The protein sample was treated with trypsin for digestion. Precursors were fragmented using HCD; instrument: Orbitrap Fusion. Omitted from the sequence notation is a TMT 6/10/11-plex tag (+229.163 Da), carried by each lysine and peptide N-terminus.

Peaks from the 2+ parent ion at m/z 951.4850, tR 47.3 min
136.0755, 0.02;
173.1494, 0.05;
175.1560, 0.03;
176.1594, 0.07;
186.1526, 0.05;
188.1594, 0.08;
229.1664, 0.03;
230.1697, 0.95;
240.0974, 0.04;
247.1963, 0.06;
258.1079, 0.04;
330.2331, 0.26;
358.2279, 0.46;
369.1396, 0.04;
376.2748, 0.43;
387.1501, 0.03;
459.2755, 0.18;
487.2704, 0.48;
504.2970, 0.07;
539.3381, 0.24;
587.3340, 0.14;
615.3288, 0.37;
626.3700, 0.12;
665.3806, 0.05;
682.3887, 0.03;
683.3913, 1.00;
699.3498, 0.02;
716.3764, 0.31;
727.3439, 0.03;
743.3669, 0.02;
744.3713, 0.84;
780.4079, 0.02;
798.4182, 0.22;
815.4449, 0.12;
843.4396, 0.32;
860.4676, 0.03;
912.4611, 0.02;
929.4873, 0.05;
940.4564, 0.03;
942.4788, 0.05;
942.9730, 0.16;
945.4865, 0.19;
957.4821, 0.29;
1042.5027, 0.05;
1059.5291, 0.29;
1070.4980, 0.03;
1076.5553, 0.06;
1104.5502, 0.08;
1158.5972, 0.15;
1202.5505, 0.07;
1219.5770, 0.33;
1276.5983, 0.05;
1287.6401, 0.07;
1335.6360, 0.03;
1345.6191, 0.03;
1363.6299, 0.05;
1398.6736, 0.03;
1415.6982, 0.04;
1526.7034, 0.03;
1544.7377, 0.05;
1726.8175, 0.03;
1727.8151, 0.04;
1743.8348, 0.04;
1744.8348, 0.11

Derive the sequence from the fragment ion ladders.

The precursor sits at m/z 951.4850 with charge 2+, so the neutral mass is 1900.955 Da.

Series: y; read from: C-terminus; start: water plus a proton (19.018):
y1 376.2748: +357.2570 = K(+229.16)
y2 539.3381: +163.0633 = Y
y3 626.3700: +87.0319 = S
y4 683.3913: +57.0213 = G
y5 798.4182: +115.0269 = D
y6 945.4865: +147.0683 = F
y7 1059.5291: +114.0426 = N
y8 1158.5972: +99.0681 = V
y9 1287.6401: +129.0429 = E
y10 1415.6982: +128.0581 = Q
y11 1544.7377: +129.0395 = E
From the last y ion to the intact peptide (MH+): 357.23 = Q with the terminal +229.16

b series, read from the N-terminus, beginning at a proton (1.007):
b1 358.2279: +357.2206 = Q with the terminal +229.16
b2 487.2704: +129.0425 = E
b3 615.3288: +128.0584 = Q
b4 744.3713: +129.0425 = E
b5 843.4396: +99.0683 = V
b6 957.4821: +114.0425 = N
b7 1104.5502: +147.0681 = F
b8 1219.5770: +115.0268 = D
b9 1276.5983: +57.0213 = G
b10 1363.6299: +87.0316 = S
b11 1526.7034: +163.0735 = Y
Between the last b ion and the whole peptide (MH+ - H2O): 357.25 = K(+229.16)

So the match is QEQEVNFDGSYK, and its mass works out to 1900.957 Da.

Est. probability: 99%
Ions assigned: {"136.0755": "imm(Y)", "230.1697": "intact tag", "240.0974": "EQ-18 internal", "258.1079": "EQ internal", "330.2331": "a1", "358.2279": "b1", "369.1396": "EQE-18 internal", "376.2748": "y1", "387.1501": "EQE internal", "459.2755": "a2", "487.2704": "b2", "539.3381": "y2", "587.3340": "a3", "615.3288": "b3", "626.3700": "y3", "665.3806": "y4-18", "683.3913": "y4", "699.3498": "y10-18(2+)", "716.3764": "a4", "727.3439": "b4-17", "744.3713": "b4", "780.4079": "y5-18", "798.4182": "y5", "815.4449": "a5", "843.4396": "b5", "929.4873": "a6", "940.4564": "b6-17", "942.4788": "precursor-18(2+)", "942.9730": "precursor-17(2+)", "945.4865": "y6", "957.4821": "b6", "1042.5027": "y7-17", "1059.5291": "y7", "1076.5553": "a7", "1104.5502": "b7", "1158.5972": "y8", "1202.5505": "b8-17", "1219.5770": "b8", "1276.5983": "b9", "1287.6401": "y9", "1335.6360": "a10", "1345.6191": "b10-18", "1363.6299": "b10", "1398.6736": "y10-17", "1415.6982": "y10", "1526.7034": "b11", "1544.7377": "y11"}